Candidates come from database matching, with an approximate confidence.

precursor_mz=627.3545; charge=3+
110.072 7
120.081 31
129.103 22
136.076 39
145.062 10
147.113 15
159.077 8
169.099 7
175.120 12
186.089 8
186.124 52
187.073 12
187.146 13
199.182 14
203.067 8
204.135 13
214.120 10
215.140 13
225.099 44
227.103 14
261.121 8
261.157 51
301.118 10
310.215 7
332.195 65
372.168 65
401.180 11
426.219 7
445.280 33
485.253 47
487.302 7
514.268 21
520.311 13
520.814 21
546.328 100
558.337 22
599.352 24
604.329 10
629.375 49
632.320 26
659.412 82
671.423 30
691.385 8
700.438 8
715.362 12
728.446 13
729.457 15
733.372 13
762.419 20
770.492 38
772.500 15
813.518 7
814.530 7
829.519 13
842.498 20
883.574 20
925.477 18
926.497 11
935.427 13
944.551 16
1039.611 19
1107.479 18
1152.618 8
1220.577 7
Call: KAGISYAAYLNVAAQAIR (prob. 99%)
PTMs: none | Molecular formula: C85H138N24O24 | Theoretical neutral mass: 1879.0316 Da | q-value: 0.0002 | Protein match: ATP synthase subunit epsilon, mitochondrial (ATP15, P21306) | Position in protein: 6-23 | Measured neutral mass: 1879.042 Da | Stretches of unproven order: K1-A7, Q15-I17
Fragment ions: {"120.081": "b3-H2O++", "136.076": "imm(Y)", "175.120": "y1", "487.302": "y4", "558.337": "y5", "629.375": "y6", "691.385": "b7", "728.446": "y7", "762.419": "b8", "842.498": "y8", "925.477": "b9", "1152.618": "b11"}

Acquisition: Species sampled: Saccharomyces cerevisiae. Recorded for this sample: material: mitochondria; genotype: wild type; method: Orbitrap Exploris 480, DDA positive mode. Cleavage enzyme: trypsin. Fragmentation was carried out by HCD.